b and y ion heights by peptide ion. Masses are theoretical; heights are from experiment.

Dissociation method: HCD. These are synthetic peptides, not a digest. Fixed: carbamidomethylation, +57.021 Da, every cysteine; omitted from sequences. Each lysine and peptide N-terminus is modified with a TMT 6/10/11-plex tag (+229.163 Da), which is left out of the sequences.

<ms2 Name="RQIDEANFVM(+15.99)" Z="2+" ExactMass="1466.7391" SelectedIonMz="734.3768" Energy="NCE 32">
<mz>166.053 265.122 386.271 412.190 436.245 471.764 528.785 602.320 627.414 651.854 742.441 871.484 942.521 1056.564 1203.632 1302.700</mz>
<rel>320 200 40 30 120 80 1000 810 40 280 240 120 120 510 290 90</rel>
<annotation>"y1+" "y2+" "b1+" "y3+" "b5++" "b6++" "b7++" "b8++" "b3+" "b9++" "b4+" "b5+" "b6+" "b7+" "b8+" "b9+"</annotation>
</ms2>

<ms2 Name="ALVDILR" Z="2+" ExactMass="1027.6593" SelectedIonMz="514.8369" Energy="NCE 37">
<mz>175.119 288.203 301.207 401.287 414.291 513.360 516.314 615.382 628.387 728.466 741.471 854.555</mz>
<rel>420 30 130 570 140 100 30 40 1000 90 300 100</rel>
<annotation>"y1+" "y2+" "b1+" "y3+" "b2+" "b3+" "y4+" "y5+" "b4+" "y6+" "b5+" "b6+"</annotation>
</ms2>

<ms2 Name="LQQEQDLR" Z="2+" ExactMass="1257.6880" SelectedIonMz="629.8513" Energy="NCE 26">
<mz>175.119 288.203 343.254 471.313 531.289 599.371 728.414 856.473 916.448 971.500 1084.584</mz>
<rel>50 1000 50 20 40 20 50 10 40 730 30</rel>
<annotation>"y1+" "y2+" "b1+" "b2+" "y4+" "b3+" "b4+" "b5+" "y7+" "b6+" "b7+"</annotation>
</ms2>

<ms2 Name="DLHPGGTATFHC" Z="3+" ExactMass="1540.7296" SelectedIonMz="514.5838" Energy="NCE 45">
<mz>179.048 298.174 316.107 345.197 346.700 375.211 403.722 454.245 458.281 463.176 489.764 564.224 595.340 850.351</mz>
<rel>160 70 290 1000 10 60 70 50 450 30 20 10 240 20</rel>
<annotation>"y1+" "b3++" "y2+" "b1+" "b4++" "b5++" "b6++" "b7++" "b2+" "y3+" "b8++" "y4+" "b3+" "y8+"</annotation>
</ms2>

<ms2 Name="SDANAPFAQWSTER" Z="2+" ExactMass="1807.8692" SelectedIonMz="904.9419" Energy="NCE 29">
<mz>175.119 432.229 617.309 688.346 1003.505 1121.537 1131.563 1192.575 1306.617 1377.655 1634.765</mz>
<rel>400 800 400 1000 200 800 400 200 200 800 200</rel>
<annotation>"y1+" "b2+" "b4+" "b5+" "b8+" "y9+" "b9+" "y10+" "y11+" "y12+" "b13+"</annotation>
</ms2>

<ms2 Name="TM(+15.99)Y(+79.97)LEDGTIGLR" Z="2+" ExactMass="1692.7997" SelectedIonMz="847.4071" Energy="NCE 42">
<mz>175.119 288.203 331.218 345.224 458.309 478.253 559.356 616.378 721.283 731.405 860.447 973.531 1216.561</mz>
<rel>610 80 260 160 120 40 50 1000 30 130 40 40 30</rel>
<annotation>"y1+" "y2+" "b1+" "y3+" "y4+" "b2+" "y5+" "y6+" "b3+" "y7+" "y8+" "y9+" "y10+"</annotation>
</ms2>

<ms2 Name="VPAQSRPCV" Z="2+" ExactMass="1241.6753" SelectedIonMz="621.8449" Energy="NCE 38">
<mz>278.117 329.239 375.170 426.291 434.764 457.729 497.328 531.271 563.305 618.303 625.387 712.419 746.361 817.398 914.451</mz>
<rel>60 1000 240 10 190 40 60 10 20 30 70 30 30 40 840</rel>
<annotation>"y2+" "b1+" "y3+" "b2+" "b6++" "y8++" "b3+" "y4+" "b8++" "y5+" "b4+" "b5+" "y6+" "y7+" "y8+"</annotation>
</ms2>

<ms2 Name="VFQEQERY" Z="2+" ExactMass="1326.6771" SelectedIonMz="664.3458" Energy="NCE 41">
<mz>182.081 329.239 338.182 467.225 476.307 595.283 604.366 724.326 733.408 852.385 861.467 990.509 999.453</mz>
<rel>160 910 470 110 1000 400 960 100 880 130 360 370 500</rel>
<annotation>"y1+" "b1+" "y2+" "y3+" "b2+" "y4+" "b3+" "y5+" "b4+" "y6+" "b5+" "b6+" "y7+"</annotation>
</ms2>

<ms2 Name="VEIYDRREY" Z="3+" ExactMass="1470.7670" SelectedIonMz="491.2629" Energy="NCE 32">
<mz>182.081 312.167 329.239 369.680 451.212 458.281 467.225 503.282 507.754 571.365 572.275 623.326 645.854 734.429 849.456</mz>
<rel>50 760 180 40 30 1000 70 50 330 560 90 170 30 50 590</rel>
<annotation>"y1+" "y4++" "b1+" "y5++" "y6++" "b2+" "y3+" "b6++" "y7++" "b3+" "y8++" "y4+" "b8++" "b4+" "b5+"</annotation>
</ms2>